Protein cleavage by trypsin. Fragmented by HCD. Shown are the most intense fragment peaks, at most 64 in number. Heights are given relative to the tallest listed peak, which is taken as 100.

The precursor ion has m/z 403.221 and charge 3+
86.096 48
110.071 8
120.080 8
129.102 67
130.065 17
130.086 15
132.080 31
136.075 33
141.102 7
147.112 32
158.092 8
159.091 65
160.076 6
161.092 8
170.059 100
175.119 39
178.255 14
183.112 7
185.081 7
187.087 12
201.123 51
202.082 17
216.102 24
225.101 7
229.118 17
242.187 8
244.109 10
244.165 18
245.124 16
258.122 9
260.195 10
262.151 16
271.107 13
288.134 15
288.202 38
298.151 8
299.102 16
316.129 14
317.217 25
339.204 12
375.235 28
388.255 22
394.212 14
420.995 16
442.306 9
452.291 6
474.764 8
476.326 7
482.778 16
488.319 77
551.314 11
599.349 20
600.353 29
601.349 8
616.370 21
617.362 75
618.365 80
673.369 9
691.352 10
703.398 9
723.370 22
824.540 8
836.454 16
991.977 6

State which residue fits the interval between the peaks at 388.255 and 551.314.
Observed difference: 163.059. Matching residue: tyrosine (Y). Residue mass: 163.063.

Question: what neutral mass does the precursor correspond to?
That works out to 1206.641 Da: (m/z − 1.00728) × 3.

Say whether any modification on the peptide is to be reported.
No, there is none to report.

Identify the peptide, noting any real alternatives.
GWKIGDYAGIK (prob. 0.98)

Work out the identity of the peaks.
| m/z | ion |
|---|---|
| 86.096 | immonium L/I |
| 129.102 | y1-H2O |
| 130.086 | y1-NH3 |
| 136.075 | immonium Y |
| 147.112 | y1 |
| 159.091 | immonium W |
| 242.187 | y2-H2O |
| 244.109 | b2 |
| 260.195 | y2 |
| 317.217 | y3 |
| 388.255 | y4 |
| 482.778 | y9++ |
| 551.314 | y5 |
| 723.370 | y7 |
| 836.454 | y8 |

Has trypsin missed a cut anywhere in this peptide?
The count is 1, after K3.